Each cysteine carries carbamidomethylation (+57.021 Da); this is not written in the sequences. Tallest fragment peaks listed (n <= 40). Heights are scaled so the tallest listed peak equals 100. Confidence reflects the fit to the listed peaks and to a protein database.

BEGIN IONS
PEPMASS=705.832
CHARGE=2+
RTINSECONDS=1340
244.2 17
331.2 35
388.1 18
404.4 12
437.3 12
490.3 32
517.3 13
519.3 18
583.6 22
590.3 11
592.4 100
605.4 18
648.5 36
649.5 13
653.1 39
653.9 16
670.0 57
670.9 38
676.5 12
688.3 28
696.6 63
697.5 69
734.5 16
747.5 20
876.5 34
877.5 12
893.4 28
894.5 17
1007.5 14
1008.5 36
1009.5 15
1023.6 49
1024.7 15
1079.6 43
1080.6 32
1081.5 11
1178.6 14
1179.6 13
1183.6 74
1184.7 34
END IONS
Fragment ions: 404.4 [y3], 519.3 [y4], 648.5 [y5], 747.5 [y6], 876.5 [y7], 1023.6 [y8], 1183.6 [y9], 592.4 [y9^2], 388.1 [b3], 1007.5 [b8], 517.3 [b4-H2O], 696.6 [prec-H2O^2], 649.5 [y5+i], 877.5 [y7+i], 1024.7 [y8+i], 1184.7 [y9+i]
Suggested sequence: NICFEVEDEKK (near certain)
PTMs: only the fixed ones | Elemental formula: C60H95N15O22S | Calculated monoisotopic mass: 1409.6497 Da | Explained intensity: 45% | Bonds covered: 7 of 10

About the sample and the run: The sample was prepared from Eubacterium limosum. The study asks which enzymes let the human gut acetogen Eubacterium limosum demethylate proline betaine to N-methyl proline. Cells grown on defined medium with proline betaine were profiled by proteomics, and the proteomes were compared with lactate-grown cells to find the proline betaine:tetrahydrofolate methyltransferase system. Peptides were generated by digestion with trypsin. For these measurements the instrument was Orbitrap Fusion. The fragment scans are low resolution (about ±0.5 m/z).